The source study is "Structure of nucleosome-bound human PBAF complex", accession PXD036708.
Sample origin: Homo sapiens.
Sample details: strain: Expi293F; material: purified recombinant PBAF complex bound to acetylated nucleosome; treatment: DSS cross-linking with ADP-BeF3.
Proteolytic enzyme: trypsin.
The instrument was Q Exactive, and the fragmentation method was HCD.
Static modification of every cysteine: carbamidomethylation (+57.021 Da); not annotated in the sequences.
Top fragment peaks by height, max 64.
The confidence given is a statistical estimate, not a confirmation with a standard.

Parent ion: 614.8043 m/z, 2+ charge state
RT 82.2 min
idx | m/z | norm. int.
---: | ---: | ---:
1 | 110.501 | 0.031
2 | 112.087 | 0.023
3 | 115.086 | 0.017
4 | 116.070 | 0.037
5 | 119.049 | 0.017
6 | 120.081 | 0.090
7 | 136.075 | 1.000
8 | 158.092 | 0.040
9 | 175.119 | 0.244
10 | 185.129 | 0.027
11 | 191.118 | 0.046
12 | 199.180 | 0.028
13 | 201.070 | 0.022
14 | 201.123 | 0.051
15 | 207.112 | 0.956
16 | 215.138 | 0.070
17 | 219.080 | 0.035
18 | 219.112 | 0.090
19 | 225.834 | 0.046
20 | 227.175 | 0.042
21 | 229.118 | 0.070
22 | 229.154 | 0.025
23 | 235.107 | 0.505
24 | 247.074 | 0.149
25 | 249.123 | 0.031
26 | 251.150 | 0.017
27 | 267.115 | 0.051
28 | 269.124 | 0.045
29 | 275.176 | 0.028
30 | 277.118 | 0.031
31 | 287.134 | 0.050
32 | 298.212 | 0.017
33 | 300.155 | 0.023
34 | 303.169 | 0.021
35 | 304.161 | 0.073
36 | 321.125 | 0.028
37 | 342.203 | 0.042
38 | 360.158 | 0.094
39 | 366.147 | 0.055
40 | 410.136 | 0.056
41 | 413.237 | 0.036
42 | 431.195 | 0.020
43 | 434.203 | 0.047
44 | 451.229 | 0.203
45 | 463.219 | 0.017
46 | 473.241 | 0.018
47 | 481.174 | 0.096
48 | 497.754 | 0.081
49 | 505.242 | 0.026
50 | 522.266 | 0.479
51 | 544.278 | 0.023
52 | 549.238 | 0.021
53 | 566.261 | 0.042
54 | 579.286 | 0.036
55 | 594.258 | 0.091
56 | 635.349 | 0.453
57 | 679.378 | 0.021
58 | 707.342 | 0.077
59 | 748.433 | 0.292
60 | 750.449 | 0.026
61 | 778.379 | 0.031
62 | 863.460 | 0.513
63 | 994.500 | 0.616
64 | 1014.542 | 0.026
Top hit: AYMDLLAFER
How sure: very high
Modifications: none | Chemical formula: C56H85N13O16S | Calculated monoisotopic mass: 1227.5958 Da | Mass error: -1.4 ppm | Backbone bonds with an ion: 9 of 9 | Precursor neutral mass: 1227.594 Da | Termini: one end was not made by the enzyme | Residues whose order the peaks leave open: none
Assigned peaks:
175.12	y1
304.16	y2
451.23	y3
522.27	y4
635.35	y5
748.43	y6
863.46	y7
994.50	y8
497.75	y8^2+
579.29	y9^2+
235.11	b2
366.15	b3
481.17	b4
594.26	b5
707.34	b6
778.38	b7
158.09	y1-NH3
287.13	y2-NH3
434.20	y3-NH3
505.24	y4-NH3
207.11	a2
566.26	a5
185.13	internal LA
191.12	internal AF-CO
199.18	internal LL-CO
201.12	internal DL-CO
219.08	internal MD-CO
219.11	internal AF
227.18	internal LL
229.12	internal DL
247.07	internal MD
249.12	internal FE-CO
277.12	internal FE
298.21	internal LLA
342.20	internal DLL
360.16	internal MDL
410.14	internal YMD
413.24	internal DLLA
473.24	internal MDLL
112.09	imm. R-NH3
120.08	imm. F
136.08	imm. Y